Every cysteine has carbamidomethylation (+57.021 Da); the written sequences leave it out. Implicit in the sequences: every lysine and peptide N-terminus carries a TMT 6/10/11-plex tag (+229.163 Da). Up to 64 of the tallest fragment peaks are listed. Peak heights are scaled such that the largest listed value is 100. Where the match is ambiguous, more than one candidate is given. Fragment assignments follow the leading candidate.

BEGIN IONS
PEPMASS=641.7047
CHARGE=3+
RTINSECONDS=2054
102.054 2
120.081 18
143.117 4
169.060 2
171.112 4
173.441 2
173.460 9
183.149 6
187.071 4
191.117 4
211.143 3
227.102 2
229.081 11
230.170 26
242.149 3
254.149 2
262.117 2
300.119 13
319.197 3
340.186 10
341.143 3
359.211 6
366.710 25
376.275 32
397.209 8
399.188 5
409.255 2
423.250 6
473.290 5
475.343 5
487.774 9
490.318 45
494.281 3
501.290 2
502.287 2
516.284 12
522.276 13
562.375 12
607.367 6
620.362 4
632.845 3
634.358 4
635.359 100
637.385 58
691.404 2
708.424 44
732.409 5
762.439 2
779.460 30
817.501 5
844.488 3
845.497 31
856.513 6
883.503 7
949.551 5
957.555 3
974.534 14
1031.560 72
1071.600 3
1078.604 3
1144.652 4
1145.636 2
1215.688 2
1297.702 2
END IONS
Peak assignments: 376.275 y1; 490.318 y2; 637.385 y3; 319.197 y3++; 708.424 y4; 779.460 y5; 1078.604 y8; 359.211 b1; 522.276 b2; 635.359 b3; 732.409 b4; 845.497 b5; 974.534 b6; 1031.560 b7; 1144.652 b8; 1215.688 b9; 473.290 y2-NH3; 620.362 y3-NH3; 691.404 y4-NH3; 762.439 y5-NH3; 494.281 a2; 607.367 a3; 817.501 a5; 143.117 internal GL-CO; 169.060 internal EG-H2O; 171.112 internal GL; 183.149 internal LP-CO; 187.071 internal EG; 211.143 internal LP; 242.149 internal GLA; 262.117 internal FN; 340.186 internal PIE; 397.209 internal PIEG; 102.054 imm E; 120.081 imm F; 230.170 cleaved tag
Proposed peptides:
1) EYLPIEGLAAFNK, near certain, 99%
Modified residues: only the fixed ones
Molecular formula: C85[13C]8H145N17[15N]2O24
Error: +0.2 ppm
Explained intensity: 78%
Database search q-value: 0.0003
Measured neutral mass: 1922.092 Da

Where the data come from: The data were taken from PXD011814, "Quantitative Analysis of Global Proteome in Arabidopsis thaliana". The sample was obtained from Arabidopsis thaliana. The sample: material: seedling. Digestion was done with trypsin. Spectra were recorded on Q Exactive using HCD fragmentation.